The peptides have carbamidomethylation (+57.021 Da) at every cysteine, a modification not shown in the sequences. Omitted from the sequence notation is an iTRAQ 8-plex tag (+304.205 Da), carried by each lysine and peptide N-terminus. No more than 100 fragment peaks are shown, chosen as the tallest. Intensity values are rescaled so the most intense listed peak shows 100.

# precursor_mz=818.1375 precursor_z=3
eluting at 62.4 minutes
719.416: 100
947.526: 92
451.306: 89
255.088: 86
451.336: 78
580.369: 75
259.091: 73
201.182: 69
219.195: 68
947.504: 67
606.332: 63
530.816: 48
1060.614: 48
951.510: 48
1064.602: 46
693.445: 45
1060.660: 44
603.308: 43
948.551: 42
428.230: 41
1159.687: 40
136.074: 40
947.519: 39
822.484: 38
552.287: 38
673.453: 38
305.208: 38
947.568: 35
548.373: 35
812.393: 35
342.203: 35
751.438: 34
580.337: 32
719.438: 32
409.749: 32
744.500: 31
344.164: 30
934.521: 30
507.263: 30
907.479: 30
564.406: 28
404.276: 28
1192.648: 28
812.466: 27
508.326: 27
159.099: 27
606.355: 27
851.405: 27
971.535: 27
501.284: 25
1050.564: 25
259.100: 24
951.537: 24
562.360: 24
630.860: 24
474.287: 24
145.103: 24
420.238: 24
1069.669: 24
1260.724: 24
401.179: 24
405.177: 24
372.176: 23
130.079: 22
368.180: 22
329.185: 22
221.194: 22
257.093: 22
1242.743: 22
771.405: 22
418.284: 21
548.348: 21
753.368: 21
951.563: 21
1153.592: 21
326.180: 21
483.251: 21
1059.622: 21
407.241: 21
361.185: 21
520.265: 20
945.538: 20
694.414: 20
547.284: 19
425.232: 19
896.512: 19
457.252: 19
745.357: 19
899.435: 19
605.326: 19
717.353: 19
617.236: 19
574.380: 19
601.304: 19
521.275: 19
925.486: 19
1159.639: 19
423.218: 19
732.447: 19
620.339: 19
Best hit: DSVIVELVTQIEELEK (99%)
Mods: only the fixed ones | Theoretical neutral mass: 2451.3933 Da | Intensity explained: 27% | Bonds covered: 13 of 15 | Protein: RNA helicase (Ahy_A03g013368, A0A445DVI1) | Protein's organism: Arachis hypogaea | Residues the ladder does not order: V5-E6, E15-K16
Identified fragments: [(305.208, "cleaved tag"), (342.203, "IVE internal"), (372.176, "IEE internal"), (420.238, "b1"), (507.263, "b2"), (562.360, "y2-H2O"), (580.369, "y2"), (606.332, "b3"), (693.445, "y3"), (719.416, "b4"), (812.466, "precursor-NH3+++"), (822.484, "y4"), (934.521, "y5-NH3"), (947.526, "b6"), (951.537, "y5"), (1060.614, "b7"), (1064.602, "y6"), (1159.687, "b8"), (1192.648, "y7"), (1242.743, "b9-H2O"), (1260.724, "b9")]

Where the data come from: Taxonomy: Arachis hypogaea. Recorded for this sample: run type: fraction series; material: shell; extract: high-pH reversed-phase peptide fraction; itraq channels: mixed treatment conditions. Enzymatic digestion was performed using trypsin. Instrument of acquisition: TripleTOF 5600.